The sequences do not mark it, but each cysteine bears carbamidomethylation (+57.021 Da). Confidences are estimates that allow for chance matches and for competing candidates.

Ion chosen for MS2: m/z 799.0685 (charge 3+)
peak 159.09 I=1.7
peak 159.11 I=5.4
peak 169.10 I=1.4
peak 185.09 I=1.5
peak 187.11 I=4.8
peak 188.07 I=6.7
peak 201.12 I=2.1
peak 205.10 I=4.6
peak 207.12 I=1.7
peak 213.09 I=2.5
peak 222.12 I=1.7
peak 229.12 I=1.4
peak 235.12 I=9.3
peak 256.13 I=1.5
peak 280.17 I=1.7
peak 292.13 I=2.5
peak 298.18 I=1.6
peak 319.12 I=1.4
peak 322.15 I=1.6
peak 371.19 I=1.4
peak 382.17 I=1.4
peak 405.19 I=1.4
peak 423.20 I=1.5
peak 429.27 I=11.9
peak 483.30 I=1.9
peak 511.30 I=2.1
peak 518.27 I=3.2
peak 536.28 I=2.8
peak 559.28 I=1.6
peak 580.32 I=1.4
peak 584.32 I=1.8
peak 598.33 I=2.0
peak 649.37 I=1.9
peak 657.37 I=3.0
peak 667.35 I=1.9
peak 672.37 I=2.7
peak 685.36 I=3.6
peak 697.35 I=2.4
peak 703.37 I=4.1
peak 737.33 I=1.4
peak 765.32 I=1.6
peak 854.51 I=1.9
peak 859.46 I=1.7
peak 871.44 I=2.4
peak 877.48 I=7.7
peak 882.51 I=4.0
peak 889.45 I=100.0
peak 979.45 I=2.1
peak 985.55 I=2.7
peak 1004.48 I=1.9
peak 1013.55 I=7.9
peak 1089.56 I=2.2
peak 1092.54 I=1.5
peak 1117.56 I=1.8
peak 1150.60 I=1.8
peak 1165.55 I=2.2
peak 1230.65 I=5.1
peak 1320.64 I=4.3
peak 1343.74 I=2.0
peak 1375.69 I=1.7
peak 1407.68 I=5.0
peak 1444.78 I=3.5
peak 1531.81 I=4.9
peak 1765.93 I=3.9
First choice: VSSGSPDPHSTIIIDPRTGVSSW
Chance of being right: 99%
Mods: none
Explained intensity: 65%
Backbone bonds with an ion: 11 of 22
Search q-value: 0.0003
Protein: Pre-rRNA-processing protein pro-1 (pro-1, Q22006)
Protein positions: 22-44
Protein's organism: Caenorhabditis elegans
Precursor neutral mass: 2394.184 Da
Annotated peaks:
y1 205.10
y2 292.13
y8 889.45
y9 1004.48
y10 1117.56
y10++ 559.28
y11 1230.65
y12 1343.74
y12++ 672.37
y13 1444.78
y14 1531.81
y16 1765.93
b2 187.11
b12 1165.55
y8-H2O 871.44
b2-H2O 169.10
b3-H2O 256.13
a2 159.11
SP internal 185.09
ID-CO internal 201.12
PH-CO internal 207.12
PD internal 213.09
ID internal 229.12
PH internal 235.12
SSGS internal 319.12
PHS internal 322.15
PHST internal 423.20
PRTGV internal 511.30
PHSTI internal 536.28
PRTGVS internal 598.33
PHSTII internal 649.37
imm W 159.09

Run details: Sample species: Caenorhabditis elegans. The sample: strain: syp-4::ha(ie29); gfp::cosa-1(meIs8); genotype: HA-tagged SYP-4, GFP-tagged COSA-1; material: meiotic nuclei from germline; time: young adult (48 hours after L1); medium: peptone-enriched nematode growth medium with E. coli OP50; treatment: bait: anti-HA antibody (SYP-4::HA); extract: anti-HA immunoprecipitation, in-gel digestion. Proteins were cut into peptides with chymotrypsin.